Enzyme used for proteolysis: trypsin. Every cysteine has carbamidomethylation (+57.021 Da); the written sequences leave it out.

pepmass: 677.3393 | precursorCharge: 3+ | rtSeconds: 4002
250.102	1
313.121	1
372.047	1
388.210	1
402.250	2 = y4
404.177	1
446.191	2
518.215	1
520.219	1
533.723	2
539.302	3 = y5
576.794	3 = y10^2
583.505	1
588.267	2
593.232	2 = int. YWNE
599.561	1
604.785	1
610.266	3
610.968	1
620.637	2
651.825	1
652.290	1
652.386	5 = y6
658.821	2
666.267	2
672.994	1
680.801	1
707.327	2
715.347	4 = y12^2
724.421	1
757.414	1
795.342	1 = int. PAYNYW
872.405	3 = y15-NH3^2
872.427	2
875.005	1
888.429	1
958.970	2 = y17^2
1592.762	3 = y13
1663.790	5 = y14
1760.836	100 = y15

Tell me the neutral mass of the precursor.
2028.996 Da; that is (m/z − 1.00728) times 3.

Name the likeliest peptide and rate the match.
LGVPAYNYWNEALHGVAR
Confidence in the match: confident, 99%

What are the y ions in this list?
y4, y5, y6, y10, y12, y13, y14, y15 and y17.

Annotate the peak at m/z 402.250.
Peak at m/z 402.250, assigned y4: the last 4 residues (GVAR), charge 1+.